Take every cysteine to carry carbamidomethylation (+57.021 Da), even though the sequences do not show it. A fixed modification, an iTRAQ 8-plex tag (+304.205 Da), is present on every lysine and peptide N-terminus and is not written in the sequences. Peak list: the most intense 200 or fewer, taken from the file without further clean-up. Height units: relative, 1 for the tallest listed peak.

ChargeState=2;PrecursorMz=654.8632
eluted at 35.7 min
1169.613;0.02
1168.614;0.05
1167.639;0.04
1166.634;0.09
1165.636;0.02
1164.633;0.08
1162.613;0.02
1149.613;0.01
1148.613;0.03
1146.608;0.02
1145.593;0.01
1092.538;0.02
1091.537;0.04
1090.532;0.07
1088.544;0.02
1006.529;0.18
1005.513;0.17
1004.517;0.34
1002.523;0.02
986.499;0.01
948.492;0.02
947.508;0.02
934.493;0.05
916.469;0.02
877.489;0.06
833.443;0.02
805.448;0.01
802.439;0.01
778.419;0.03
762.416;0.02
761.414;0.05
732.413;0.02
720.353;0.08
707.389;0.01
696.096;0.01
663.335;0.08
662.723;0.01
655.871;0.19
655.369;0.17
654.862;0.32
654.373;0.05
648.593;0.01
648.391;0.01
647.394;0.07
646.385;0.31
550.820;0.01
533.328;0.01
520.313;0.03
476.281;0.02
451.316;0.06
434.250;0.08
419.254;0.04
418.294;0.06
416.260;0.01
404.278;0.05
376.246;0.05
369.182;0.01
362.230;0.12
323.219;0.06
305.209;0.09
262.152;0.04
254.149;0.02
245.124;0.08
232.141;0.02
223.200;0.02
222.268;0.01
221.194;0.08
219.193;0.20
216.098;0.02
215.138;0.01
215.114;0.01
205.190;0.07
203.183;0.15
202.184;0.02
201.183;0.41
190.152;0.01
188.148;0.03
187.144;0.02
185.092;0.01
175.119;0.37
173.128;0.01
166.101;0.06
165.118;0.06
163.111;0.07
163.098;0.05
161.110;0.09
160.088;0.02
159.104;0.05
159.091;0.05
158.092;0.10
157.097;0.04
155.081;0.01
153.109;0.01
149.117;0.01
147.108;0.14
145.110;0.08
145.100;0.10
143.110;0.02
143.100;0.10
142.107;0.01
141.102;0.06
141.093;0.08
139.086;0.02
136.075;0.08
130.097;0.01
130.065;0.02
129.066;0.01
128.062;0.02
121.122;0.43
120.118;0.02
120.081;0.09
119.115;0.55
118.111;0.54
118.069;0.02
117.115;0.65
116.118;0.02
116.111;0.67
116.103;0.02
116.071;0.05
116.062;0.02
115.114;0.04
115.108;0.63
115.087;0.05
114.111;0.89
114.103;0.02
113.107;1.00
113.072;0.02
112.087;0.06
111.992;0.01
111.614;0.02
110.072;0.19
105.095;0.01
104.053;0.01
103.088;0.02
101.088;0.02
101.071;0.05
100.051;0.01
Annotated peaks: 175.12 y_1 +R; 262.15 y_2 +S; 476.28 y_4 +TI; 646.39 y_6 +GI; 761.41 y_7 +N(+0.98); 362.23 b_1 +G; 663.34 b_3 +WN(+0.98); 720.35 b_4 +G; 833.44 b_5 +I; 934.49 b_6 +T; 158.09 y_1-NH3; 245.12 y_2-NH3; 916.47 b_6-H2O; 520.31 a_2; 805.45 a_5; 654.86 parent 2+; 112.09 imm(R-NH3); 159.09 imm(W); 305.21 whole tag; 113.11 reporter ion; 114.10 reporter ion; 114.11 reporter ion; 115.11 reporter ion; 115.11 reporter ion; 116.10 reporter ion; 116.11 reporter ion; 116.12 reporter ion; 117.12 reporter ion; 118.11 reporter ion; 119.12 reporter ion; 120.12 reporter ion; 121.12 reporter ion; 647.39 y_6 isotope; 648.39 y_6 2nd isotope; 655.37 parent 2+ isotope; 655.87 parent 2+ 2nd isotope; 762.42 y_7 isotope
Candidate sequences:
#1 GWN(+0.98)GITISR (99%)
Modified residues: deamidation on N3
Theoretical neutral mass: 1307.7141 Da
Explained intensity: 61%
From protein: Uncharacterized protein (PCOR1329_LOCUS39480, A0ABN9TJC8)
Observed mass: 1307.712 Da
Stretches of unproven order: none

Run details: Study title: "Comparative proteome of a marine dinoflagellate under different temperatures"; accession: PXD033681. The sample comes from Prorocentrum donghaiense. Sample details: material: cells; medium: K medium in filtered seawater (30 psu); itraq mix: 19, 22, 25 and 28 °C, two biological replicates each. The protease here was trypsin. Which instrument and fragmentation? Q Exactive and HCD.